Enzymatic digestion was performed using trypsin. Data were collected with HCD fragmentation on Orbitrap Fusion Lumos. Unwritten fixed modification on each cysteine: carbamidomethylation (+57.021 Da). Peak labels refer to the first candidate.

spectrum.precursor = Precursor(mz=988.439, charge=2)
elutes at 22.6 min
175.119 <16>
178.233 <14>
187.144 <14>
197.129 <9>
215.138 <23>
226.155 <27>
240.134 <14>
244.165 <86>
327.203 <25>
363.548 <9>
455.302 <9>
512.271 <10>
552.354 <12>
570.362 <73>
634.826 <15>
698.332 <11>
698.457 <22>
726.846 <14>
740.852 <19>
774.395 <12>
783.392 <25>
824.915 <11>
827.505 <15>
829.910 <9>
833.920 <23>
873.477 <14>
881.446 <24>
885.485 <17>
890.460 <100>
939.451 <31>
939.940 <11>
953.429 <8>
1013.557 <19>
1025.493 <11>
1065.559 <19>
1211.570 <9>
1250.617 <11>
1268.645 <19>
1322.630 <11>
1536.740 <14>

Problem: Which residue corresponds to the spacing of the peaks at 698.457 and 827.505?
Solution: Peak-to-peak difference 129.048; matches glutamate (E), residue mass 129.043.

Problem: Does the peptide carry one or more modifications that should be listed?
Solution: Yes, this peptide carries phosphorylation on S4 and phosphorylation on S8.

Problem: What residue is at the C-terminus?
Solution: Lysine (K)

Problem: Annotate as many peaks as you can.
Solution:
  187.14 a2
  197.13 b2-18
  215.14 b2
  226.16 y2-18
  244.17 y2
  327.20 internal KPT
  455.30 y4-18
  512.27 b5-98
  552.35 y5-18
  570.36 y5
  634.83 y12-98^2+
  698.33 b7-98
  698.46 y6
  827.51 y7
  939.45 precursor-98^2+
  1013.56 y9
  1268.65 y12-98

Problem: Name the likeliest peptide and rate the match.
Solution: LTLS(ph)DGES(ph)GEEKPTKPK
ID confidence: fairly confident
Not ruled out: LT(ph)LSDGES(ph)GEEKPTKPK, doubtful
Too few site-determining ions to place the modification firmly.

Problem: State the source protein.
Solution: Transcriptional regulator ATRX (Atrx, Q61687), residues 1332 to 1348.